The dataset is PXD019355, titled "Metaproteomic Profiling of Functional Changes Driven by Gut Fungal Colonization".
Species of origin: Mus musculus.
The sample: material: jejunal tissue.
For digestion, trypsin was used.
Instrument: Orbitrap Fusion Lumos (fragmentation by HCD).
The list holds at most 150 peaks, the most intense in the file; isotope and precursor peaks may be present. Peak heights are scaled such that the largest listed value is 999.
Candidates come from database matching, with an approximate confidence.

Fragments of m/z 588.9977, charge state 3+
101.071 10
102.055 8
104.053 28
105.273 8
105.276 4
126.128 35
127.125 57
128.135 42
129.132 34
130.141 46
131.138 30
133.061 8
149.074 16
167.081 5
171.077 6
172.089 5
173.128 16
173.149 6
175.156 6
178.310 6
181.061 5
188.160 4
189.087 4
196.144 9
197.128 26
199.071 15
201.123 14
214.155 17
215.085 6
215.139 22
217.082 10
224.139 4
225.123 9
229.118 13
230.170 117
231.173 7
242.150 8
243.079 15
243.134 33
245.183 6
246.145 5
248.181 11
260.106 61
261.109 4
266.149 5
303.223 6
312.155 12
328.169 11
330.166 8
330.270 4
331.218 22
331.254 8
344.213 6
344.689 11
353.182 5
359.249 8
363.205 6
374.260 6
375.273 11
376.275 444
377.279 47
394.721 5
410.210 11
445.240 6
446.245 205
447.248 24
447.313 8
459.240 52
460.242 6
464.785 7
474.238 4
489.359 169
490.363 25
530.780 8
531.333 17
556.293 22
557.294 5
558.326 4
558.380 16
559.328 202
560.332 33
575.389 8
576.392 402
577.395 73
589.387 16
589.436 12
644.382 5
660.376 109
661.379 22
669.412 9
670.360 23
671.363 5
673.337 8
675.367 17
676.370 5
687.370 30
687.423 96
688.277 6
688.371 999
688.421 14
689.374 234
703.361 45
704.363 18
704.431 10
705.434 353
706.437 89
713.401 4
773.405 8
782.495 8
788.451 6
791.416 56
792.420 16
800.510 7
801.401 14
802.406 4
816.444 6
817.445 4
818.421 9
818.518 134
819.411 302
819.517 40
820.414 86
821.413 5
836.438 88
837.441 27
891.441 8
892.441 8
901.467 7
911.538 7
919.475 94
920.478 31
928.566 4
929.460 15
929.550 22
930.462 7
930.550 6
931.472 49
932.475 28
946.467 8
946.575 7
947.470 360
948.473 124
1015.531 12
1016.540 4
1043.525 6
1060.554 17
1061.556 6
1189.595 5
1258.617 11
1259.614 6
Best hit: [+229.1629]-TDLEMQIESLK[+229.1629]
Match confidence: 0.99
Modified residues: a TMT 6/10/11-plex tag on the N-terminus and a TMT 6/10/11-plex tag on K11
Formula: C71[13C]8H135N15[15N]2O25S
Calculated mass: 1763.9745 Da
Error: -1.8 ppm
Share of listed intensity explained: 87%
Bond coverage: 10 of 10
Precursor neutral mass: 1763.971 Da
Order taken from the database: none
Interpreted peaks: 101.071 imm. Q, 102.055 imm. E, 104.053 imm. M, 126.128 reporter ion, 127.125 reporter ion, 128.135 reporter ion, 129.132 reporter ion, 130.141 reporter ion, 131.138 reporter ion, 173.128 internal SL-CO, 189.087 internal ES-CO, 199.071 internal ES-H2O, 201.123 internal SL, 214.155 internal QI-CO, 215.139 internal LE-CO, 217.082 internal ES, 225.123 internal LE-H2O, 229.118 internal DL, 230.170 intact tag, 231.173 intact tag M+1, 242.150 internal QI, 243.134 internal LE, 245.183 y2++, 260.106 internal MQ, 261.109 internal MQ M+1, 303.223 a1, 312.155 internal IES-H2O, 330.166 internal IES, 331.218 b1, 344.213 y4-H2O++, 359.249 y1-NH3, 376.275 y1, 377.279 y1 M+1, 446.245 b2, 447.248 b2 M+1, 464.785 y6-H2O++, 489.359 y2, 490.363 y2 M+1, 531.333 a3, 558.380 y3-H2O, 559.328 b3, 560.332 b3 M+1, 576.392 y3, 577.395 y3 M+1, 660.376 y9++, 670.360 b4-H2O, 671.363 b4-H2O M+1, 687.423 y4-H2O, 688.371 b4, 688.421 y4-H2O M+1, 689.374 b4 M+1, 705.434 y4, 706.437 y4 M+1, 791.416 a5, 792.420 a5 M+1, 800.510 y5-H2O, 801.401 b5-H2O, 802.406 b5-H2O M+1, 818.518 y5, 819.411 b5, 819.517 y5 M+1, 820.414 b5 M+1, 821.413 b5 M+2, 919.475 a6, 920.478 a6 M+1, 928.566 y6-H2O, 929.460 b6-H2O, 929.550 y6-NH3, 930.462 b6-H2O M+1, 930.550 y6-NH3 M+1, 946.575 y6, 947.470 b6, 948.473 b6 M+1, 1043.525 b7-NH3, 1060.554 b7, 1061.556 b7 M+1, 1189.595 b8, 1258.617 b9-H2O, 1259.614 b9-H2O M+1